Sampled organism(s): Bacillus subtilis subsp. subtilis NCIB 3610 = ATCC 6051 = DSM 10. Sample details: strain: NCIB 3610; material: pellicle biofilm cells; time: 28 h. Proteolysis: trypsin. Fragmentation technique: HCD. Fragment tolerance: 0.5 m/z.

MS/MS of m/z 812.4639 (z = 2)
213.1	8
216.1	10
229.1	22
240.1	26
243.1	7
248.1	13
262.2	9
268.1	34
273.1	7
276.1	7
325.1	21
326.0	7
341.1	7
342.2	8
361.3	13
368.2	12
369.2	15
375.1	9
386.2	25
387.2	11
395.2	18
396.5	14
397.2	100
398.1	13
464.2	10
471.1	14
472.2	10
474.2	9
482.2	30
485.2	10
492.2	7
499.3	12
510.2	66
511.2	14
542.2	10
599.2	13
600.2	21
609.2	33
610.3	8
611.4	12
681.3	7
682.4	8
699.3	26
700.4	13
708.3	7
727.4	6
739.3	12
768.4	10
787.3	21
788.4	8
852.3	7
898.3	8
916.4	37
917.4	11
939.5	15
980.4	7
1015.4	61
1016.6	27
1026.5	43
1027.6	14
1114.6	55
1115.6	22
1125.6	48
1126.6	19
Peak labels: 240.1 = b3-H2O; 262.2 = y2; 361.3 = y3; 368.2 = b4-H2O; 369.2 = b4-NH3; 386.2 = b4; 474.2 = y4; 482.2 = b5-NH3; 499.3 = b5; 611.4 = y5; 727.4 = y13(2+); 739.3 = y6; 852.3 = y7; 939.5 = y8; 1026.5 = y9; 1027.6 = y9 isotope; 1125.6 = y10; 1126.6 = y10 isotope
Best hit: IGSQIVSSLQHIVSR
Estimated confidence: firm
Calculated monoisotopic mass: 1622.9104 Da | Share of listed intensity explained: 28% | Cleavages seen: 11 of 14 | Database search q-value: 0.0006 | Organism: Bacillus subtilis